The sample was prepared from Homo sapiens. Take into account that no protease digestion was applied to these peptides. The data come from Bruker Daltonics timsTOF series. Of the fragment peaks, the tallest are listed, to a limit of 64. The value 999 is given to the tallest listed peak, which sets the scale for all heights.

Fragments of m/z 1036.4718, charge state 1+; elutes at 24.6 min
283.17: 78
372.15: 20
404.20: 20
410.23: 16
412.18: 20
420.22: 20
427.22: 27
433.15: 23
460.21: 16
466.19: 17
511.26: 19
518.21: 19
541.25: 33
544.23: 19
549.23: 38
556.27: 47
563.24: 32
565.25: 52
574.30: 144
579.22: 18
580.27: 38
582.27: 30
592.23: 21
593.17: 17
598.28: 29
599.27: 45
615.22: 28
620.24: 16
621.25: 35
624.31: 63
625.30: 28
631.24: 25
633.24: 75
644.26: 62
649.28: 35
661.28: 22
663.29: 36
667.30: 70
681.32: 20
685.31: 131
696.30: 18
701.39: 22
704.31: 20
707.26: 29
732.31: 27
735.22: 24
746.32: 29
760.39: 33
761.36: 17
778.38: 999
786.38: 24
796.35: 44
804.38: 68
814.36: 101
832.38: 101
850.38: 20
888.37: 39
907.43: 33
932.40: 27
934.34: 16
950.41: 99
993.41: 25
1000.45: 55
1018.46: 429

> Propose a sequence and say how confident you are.
EEPGKGSFW
Confidence in the match: confident

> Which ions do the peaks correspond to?
283.17 = internal PGK | 420.22 = internal KGSF | 541.25 = b5 | 574.30 = internal PGKGSF | 580.27 = b6-18 | 598.28 = b6 | 624.31 = y5 | 667.30 = b7-18 | 681.32 = y6 | 685.31 = b7 | 761.36 = y7-17 | 778.38 = y7 | 804.38 = a8 | 814.36 = b8-18 | 832.38 = b8 | 907.43 = y8 | 1018.46 = prec-18